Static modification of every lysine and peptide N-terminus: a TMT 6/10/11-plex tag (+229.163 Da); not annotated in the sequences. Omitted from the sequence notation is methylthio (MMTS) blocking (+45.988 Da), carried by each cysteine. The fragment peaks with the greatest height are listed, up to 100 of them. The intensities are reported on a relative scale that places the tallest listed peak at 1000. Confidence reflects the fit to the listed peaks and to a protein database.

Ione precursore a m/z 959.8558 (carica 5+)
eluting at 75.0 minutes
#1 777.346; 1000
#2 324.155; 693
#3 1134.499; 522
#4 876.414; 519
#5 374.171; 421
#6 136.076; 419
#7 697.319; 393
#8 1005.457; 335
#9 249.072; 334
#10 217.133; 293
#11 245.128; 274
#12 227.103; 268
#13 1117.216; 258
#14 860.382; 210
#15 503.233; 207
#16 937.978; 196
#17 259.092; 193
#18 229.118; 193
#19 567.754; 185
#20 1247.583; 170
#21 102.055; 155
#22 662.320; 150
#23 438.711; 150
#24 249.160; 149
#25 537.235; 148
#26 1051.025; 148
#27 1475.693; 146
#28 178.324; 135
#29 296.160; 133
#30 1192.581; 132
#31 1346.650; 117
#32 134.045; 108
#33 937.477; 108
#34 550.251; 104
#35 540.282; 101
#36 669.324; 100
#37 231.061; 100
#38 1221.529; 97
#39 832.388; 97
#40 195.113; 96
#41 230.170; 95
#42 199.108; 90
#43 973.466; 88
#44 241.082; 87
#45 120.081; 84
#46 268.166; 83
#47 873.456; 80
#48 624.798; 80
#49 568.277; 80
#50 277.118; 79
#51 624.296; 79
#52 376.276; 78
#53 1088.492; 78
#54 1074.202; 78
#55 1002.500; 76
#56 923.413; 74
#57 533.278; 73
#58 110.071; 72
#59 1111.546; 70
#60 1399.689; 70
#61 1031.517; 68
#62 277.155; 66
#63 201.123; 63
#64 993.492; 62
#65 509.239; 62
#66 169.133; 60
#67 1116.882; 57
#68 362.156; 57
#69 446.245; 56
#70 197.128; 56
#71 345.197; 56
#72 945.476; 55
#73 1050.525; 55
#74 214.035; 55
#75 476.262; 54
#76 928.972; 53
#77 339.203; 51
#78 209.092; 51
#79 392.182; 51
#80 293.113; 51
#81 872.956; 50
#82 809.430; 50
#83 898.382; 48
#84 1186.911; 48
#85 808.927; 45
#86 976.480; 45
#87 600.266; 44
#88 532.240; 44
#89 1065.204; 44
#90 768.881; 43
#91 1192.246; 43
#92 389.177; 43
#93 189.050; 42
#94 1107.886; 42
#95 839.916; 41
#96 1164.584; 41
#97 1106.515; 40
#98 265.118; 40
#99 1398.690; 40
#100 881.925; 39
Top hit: DTSEDVEELVEPVAAHGPKIEEEEQEPEPPEPFEYIDD [0.90]
PTMs: only the fixed ones; Formula: C205[13C]8H318N44[15N]2O79; Share of listed intensity explained: 54%; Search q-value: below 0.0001; Precursor neutral mass: 4794.243 Da
Annotation: b5 at 777.346 | internal PEP at 324.155 | b8 at 1134.499 | b6 at 876.414 | internal EPF at 374.171 | imm Y at 136.076 | internal PPEPFE at 697.319 | b7 at 1005.457 | y2 at 249.072 | b9 at 1247.583 | imm E at 102.055 | b4 at 662.320 | internal PFEY at 537.235 | b11 at 1475.693 | b28+++ isotope at 1192.581 | b10 at 1346.650 | y1 at 134.045 | internal PEPPE at 550.251 | y2-H2O at 231.061 | y10 at 1221.529 | cleaved tag at 230.170 | imm F at 120.081 | internal PVA at 268.166 | internal PPEPF at 568.277 | b3 at 533.278 | imm H at 110.071 | b26+++ at 1116.882 | y3 at 362.156 | b2 at 446.245 | b1 at 345.197 | internal PVAAH at 476.262 | internal PVAA at 339.203 | internal YID at 392.182 | y7 at 898.382 | internal PEPFE at 600.266 | b28+++ at 1192.246

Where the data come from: Species of origin: Mus musculus. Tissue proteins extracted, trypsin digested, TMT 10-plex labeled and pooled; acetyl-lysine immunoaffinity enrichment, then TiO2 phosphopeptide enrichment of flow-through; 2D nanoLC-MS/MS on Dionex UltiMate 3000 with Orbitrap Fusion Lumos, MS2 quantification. Experimental condition: strain: C57BL/6J; material: quadriceps muscle; extract: TiO2 phosphopeptide enrichment (acetyl-lysine flow-through); sex: male; mixed groups: young, aged, aged + Corylin, pooled reference. Digestion protease: trypsin. Recorded on Orbitrap Fusion Lumos.